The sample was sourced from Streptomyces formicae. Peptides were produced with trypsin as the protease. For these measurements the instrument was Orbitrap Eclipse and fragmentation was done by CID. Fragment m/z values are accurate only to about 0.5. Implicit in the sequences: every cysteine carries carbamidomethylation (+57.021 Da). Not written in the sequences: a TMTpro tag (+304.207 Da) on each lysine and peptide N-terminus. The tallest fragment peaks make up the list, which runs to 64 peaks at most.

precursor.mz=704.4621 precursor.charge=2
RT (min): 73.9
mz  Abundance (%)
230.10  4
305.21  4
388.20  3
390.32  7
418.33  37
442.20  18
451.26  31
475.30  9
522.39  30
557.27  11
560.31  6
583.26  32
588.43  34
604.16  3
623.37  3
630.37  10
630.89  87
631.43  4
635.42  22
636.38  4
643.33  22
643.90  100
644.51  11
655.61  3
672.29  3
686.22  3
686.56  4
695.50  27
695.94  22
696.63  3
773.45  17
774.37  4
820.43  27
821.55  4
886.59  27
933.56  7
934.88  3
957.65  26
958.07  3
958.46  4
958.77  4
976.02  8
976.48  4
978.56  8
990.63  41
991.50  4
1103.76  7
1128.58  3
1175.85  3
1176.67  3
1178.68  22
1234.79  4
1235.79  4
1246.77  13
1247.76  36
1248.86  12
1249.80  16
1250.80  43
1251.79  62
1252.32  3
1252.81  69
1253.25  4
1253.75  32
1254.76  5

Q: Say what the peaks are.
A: 451.26: y1, 522.39: y2, 635.42: y3, 820.43: y5, 933.56: y6, 990.63: y7, 418.33: b1, 475.30: b2, 588.43: b3, 773.45: b5, 886.59: b6, 957.65: b7, 390.32: a1, 695.50: precursor-H2O^2+, 636.38: y3 isotope, 774.37: b5 isotope, 821.55: y5 isotope, 991.50: y7 isotope

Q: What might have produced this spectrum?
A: LGINALAK
Confidence: almost certain